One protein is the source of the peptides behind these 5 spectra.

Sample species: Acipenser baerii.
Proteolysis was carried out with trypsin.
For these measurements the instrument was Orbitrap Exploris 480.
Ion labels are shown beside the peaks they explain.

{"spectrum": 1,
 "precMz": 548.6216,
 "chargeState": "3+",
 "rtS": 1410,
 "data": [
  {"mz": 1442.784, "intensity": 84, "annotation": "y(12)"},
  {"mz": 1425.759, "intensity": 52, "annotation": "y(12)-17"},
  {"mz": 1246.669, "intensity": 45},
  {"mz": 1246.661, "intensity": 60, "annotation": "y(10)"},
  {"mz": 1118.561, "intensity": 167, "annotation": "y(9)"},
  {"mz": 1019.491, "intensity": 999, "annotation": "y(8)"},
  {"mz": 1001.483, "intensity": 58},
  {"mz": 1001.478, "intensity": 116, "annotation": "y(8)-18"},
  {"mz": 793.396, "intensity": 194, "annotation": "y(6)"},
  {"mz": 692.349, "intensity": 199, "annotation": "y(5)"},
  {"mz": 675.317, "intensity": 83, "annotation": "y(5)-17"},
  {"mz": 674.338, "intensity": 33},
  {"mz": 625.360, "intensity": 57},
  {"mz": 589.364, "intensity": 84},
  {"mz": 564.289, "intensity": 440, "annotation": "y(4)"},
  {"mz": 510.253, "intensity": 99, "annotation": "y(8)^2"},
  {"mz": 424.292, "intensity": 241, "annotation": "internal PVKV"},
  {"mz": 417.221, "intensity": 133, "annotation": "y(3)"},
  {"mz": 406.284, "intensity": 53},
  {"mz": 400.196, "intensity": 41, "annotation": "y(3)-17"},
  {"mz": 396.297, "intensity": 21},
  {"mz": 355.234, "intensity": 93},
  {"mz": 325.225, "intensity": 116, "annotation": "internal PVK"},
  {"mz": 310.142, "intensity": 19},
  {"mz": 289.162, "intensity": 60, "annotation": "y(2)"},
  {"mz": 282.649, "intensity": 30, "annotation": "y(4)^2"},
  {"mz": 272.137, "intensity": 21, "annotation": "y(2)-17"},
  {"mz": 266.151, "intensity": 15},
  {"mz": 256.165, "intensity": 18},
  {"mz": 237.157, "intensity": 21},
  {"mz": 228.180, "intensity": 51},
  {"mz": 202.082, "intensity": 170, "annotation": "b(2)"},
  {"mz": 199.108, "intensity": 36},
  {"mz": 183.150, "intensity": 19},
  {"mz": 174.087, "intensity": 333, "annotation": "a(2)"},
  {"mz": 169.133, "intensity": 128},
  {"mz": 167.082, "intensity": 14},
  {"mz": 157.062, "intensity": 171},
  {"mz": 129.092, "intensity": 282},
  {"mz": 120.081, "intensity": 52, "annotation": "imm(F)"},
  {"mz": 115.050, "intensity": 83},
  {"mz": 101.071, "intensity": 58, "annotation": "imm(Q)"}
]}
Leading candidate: NSPVKVPETQFQNR
ID confidence: 0.99
Competing matches: none close

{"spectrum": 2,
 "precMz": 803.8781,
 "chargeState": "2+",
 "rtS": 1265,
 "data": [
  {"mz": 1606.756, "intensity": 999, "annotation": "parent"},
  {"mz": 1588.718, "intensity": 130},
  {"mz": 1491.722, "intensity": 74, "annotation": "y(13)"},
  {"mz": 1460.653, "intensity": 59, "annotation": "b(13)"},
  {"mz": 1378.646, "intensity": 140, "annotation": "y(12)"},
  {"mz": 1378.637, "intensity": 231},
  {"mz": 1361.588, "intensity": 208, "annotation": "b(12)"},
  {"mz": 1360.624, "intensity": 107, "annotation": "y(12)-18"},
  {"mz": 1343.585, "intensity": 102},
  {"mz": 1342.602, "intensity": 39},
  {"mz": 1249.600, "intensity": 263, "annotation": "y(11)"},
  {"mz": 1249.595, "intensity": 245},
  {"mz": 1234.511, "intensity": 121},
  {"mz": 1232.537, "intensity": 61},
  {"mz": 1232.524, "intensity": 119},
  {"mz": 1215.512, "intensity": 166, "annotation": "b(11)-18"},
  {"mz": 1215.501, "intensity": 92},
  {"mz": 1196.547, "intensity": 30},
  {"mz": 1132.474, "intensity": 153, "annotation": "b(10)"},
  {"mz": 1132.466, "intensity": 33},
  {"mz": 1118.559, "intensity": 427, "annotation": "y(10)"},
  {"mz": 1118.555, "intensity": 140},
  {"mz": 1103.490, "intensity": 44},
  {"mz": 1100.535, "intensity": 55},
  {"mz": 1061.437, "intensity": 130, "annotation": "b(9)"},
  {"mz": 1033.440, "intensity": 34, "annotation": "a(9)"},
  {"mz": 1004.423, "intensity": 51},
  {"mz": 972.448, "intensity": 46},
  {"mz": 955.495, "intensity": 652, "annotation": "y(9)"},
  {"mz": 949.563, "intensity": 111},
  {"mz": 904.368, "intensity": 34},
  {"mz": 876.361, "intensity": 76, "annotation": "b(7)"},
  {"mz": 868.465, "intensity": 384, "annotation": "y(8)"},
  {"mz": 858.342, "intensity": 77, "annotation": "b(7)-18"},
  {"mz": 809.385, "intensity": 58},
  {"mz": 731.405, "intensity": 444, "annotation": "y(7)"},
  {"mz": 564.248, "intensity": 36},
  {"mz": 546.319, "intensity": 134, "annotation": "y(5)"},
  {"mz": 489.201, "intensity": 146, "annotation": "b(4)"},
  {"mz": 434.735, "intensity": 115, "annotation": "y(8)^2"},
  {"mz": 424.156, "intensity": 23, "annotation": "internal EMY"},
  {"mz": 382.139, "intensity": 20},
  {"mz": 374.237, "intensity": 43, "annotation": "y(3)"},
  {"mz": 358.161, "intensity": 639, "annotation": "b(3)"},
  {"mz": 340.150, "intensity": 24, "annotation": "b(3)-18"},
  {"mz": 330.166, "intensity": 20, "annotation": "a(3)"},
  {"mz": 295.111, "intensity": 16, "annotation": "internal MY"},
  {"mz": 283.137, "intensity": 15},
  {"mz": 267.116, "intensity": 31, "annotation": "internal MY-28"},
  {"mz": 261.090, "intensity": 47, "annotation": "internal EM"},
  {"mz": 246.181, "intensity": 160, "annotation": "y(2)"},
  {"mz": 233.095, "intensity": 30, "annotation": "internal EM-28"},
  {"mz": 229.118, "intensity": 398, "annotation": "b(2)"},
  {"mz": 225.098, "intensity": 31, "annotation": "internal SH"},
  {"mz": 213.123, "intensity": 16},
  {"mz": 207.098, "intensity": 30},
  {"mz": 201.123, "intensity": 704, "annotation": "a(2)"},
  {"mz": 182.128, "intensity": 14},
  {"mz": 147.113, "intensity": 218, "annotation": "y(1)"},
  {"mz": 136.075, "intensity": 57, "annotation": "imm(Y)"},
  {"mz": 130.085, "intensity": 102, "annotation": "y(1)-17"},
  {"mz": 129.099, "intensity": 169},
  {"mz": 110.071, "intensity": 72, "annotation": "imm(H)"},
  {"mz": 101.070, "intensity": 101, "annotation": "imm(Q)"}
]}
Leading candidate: DIEMYSHGQATQVK
ID confidence: 0.99
Competing matches: none close

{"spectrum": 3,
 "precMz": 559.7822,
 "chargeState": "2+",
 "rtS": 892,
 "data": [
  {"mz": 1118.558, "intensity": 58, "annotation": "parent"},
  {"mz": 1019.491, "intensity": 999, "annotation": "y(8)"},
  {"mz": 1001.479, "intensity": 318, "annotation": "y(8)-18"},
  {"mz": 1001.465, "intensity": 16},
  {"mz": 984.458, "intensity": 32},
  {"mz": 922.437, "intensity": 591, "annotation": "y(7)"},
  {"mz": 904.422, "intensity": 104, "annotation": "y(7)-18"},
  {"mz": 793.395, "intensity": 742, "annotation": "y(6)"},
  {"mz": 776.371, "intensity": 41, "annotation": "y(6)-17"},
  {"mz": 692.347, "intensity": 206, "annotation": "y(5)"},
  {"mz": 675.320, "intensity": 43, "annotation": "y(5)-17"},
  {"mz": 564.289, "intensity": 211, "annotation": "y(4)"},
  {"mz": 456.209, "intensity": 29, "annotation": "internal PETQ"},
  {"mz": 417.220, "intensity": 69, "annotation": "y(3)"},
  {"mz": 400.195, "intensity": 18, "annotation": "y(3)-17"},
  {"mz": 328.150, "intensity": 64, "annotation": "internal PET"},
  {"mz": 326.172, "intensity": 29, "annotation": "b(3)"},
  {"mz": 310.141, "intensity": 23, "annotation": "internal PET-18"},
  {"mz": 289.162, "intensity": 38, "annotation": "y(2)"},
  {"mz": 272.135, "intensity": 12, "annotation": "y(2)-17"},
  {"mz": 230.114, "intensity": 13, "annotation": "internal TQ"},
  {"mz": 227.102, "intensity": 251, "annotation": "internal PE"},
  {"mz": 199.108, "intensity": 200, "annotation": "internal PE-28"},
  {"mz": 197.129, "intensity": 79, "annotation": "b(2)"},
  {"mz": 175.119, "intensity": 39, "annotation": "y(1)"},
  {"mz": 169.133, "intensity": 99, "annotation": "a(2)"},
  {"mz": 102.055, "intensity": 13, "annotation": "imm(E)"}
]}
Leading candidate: VPETQFQNR
ID confidence: 0.99
Competing matches: none close

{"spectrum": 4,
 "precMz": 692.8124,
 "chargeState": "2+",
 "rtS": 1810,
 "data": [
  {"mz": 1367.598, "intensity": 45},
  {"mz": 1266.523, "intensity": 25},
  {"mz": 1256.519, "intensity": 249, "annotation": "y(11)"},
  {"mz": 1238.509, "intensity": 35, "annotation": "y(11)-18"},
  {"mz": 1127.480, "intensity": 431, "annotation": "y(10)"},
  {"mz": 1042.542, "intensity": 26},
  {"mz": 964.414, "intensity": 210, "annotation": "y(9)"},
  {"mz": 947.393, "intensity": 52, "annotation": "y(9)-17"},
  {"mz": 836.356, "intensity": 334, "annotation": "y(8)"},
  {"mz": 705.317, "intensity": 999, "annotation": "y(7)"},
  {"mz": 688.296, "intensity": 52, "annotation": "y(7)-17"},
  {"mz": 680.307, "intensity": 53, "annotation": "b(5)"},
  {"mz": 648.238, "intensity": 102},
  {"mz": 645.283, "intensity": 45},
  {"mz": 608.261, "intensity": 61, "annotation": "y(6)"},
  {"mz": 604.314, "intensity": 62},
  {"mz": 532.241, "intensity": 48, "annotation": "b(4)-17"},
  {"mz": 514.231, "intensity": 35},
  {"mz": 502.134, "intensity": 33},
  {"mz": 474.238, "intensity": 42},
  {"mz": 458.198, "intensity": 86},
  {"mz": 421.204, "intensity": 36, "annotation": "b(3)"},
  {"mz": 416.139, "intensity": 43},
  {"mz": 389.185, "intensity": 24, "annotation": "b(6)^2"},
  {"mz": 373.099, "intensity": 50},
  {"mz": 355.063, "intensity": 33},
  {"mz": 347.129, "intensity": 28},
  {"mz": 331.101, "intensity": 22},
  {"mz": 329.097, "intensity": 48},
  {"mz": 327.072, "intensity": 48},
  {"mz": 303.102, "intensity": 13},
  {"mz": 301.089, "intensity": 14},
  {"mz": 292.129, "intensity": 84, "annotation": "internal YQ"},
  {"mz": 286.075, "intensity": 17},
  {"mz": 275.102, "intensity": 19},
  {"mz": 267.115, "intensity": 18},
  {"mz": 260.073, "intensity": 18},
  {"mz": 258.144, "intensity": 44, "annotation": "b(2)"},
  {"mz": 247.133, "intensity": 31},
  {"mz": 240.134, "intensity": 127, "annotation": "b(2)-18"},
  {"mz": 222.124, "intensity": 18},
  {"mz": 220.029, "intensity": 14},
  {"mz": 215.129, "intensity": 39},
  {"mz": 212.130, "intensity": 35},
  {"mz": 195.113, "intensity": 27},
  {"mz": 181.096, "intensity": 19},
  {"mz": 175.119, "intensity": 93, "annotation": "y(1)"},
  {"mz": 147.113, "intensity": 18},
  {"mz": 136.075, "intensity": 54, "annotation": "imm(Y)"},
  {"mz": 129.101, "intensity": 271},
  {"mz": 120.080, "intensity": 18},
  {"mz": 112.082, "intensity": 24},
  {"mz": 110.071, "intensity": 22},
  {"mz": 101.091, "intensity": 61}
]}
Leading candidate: KEYQMPGGC[Methylthio]VAR
ID confidence: 0.99
Competing matches: none close

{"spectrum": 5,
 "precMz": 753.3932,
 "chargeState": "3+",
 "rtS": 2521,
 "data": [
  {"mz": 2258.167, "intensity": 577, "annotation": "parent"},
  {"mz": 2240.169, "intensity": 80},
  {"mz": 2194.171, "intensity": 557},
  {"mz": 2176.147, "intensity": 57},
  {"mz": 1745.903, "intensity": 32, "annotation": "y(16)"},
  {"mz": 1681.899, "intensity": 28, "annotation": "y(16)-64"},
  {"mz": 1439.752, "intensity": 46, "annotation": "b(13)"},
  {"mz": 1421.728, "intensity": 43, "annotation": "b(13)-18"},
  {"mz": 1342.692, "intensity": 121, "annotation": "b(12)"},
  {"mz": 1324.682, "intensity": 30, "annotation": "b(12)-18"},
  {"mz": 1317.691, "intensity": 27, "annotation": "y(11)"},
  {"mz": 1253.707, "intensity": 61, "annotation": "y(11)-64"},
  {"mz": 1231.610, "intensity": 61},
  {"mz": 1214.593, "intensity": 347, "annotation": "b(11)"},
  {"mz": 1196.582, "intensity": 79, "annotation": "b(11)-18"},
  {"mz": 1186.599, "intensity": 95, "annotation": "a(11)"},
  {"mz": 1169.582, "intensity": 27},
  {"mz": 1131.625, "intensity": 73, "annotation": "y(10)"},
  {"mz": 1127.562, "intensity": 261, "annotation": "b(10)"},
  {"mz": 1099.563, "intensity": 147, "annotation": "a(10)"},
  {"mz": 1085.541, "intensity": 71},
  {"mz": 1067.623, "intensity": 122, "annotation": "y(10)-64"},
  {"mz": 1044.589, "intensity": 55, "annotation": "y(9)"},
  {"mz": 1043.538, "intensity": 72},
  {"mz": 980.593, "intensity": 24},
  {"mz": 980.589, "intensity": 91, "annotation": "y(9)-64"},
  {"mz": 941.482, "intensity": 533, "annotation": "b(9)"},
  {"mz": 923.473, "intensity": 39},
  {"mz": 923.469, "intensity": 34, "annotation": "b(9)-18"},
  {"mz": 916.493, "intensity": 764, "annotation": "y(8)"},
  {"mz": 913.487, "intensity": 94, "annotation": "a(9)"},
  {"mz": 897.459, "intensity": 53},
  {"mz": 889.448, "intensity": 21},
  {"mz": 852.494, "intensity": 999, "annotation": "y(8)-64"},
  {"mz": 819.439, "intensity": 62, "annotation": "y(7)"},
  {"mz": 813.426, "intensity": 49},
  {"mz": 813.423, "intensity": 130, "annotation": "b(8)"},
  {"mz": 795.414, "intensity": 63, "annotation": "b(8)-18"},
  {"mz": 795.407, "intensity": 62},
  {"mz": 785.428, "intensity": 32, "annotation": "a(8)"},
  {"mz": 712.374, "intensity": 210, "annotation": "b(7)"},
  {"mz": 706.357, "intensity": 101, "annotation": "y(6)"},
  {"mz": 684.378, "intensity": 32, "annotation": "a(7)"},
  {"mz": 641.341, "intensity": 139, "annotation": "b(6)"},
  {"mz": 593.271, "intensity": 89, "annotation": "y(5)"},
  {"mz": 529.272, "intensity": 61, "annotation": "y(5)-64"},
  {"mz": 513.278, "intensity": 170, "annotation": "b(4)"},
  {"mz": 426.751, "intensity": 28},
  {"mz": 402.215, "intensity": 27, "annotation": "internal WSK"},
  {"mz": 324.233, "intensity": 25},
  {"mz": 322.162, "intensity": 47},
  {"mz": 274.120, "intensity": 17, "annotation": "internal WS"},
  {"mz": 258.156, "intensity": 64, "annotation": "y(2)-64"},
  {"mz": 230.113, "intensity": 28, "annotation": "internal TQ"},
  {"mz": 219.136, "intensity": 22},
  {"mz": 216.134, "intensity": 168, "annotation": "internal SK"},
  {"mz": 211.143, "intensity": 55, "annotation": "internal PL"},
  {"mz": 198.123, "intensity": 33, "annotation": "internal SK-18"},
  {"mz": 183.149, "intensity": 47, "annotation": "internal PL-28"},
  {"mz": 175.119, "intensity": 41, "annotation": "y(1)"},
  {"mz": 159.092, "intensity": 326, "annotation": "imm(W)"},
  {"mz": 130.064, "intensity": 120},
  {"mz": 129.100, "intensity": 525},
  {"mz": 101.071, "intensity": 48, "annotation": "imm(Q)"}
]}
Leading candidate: RLQDGAATQWSKPLLAAEM[Oxidation]R
ID confidence: 0.99
Competing matches: none close

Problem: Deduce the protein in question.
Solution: Guanylate cyclase (EOD39_8564, A0A662YZ26, Acipenser ruthenus).